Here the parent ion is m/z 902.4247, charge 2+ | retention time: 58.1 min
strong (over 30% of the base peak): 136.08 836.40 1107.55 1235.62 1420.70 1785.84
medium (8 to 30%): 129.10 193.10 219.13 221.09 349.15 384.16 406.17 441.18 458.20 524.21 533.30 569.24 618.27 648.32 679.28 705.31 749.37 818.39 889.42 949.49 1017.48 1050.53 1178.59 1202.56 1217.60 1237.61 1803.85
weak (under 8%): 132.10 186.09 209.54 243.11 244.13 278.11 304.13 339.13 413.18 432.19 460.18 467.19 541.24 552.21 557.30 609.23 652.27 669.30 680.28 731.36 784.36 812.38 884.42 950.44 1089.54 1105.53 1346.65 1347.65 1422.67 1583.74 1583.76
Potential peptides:
#1 YGYGQGAGTLSTDKGESL | 99%
Modifications: none
Calculated monoisotopic mass: 1802.8323 Da
Matched intensity: 78%
Bond coverage: 14 of 17
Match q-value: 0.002
From protein: Cysteine and glycine-rich protein 1 (CSRP1, P21291)
Position in protein: 71-88
Taxon: Homo sapiens
Observed mass: 1802.835 Da
Residues whose order the peaks leave open: Y1-G2, K14-E16
Labelled peaks: 132.10 = y(1), 136.08 = Y immonium, 186.09 = GQ internal, 193.10 = a(2), 219.13 = y(2), 221.09 = b(2), 243.11 = GQG internal, 244.13 = DK internal, 278.11 = GYG internal, 349.15 = YGQ internal, 384.16 = b(3), 406.17 = GYGQ internal, 413.18 = a(4), 441.18 = b(4), 533.30 = y(5), 541.24 = a(5), 552.21 = b(5)-NH3, 569.24 = b(5), 609.23 = b(6)-NH3, 648.32 = y(6), 679.28 = b(7)-H2O, 731.36 = y(7)-H2O, 749.37 = y(7), 784.36 = b(16)-H2O 2+, 812.38 = y(17)-NH3 2+, 818.39 = y(8)-H2O, 836.40 = y(8), 949.49 = y(9), 950.44 = b(10)-H2O, 1050.53 = y(10), 1089.54 = y(11)-H2O, 1107.55 = y(11), 1178.59 = y(12), 1217.60 = y(13)-H2O, 1235.62 = y(13), 1346.65 = y(14)-NH3, 1347.65 = y(14)-NH3 13C, 1420.70 = y(15), 1583.76 = y(16), 1803.85 = p

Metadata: The biological material was derived from Homo sapiens. Sample details: material: ovarian tumor tissue; clinical group: high-grade serous ovarian carcinoma; extract: MHC class I immunoprecipitated peptides (W6/32). A protease was not used on the sample before the peptides were measured. The mass spectrometer was Q Exactive HF.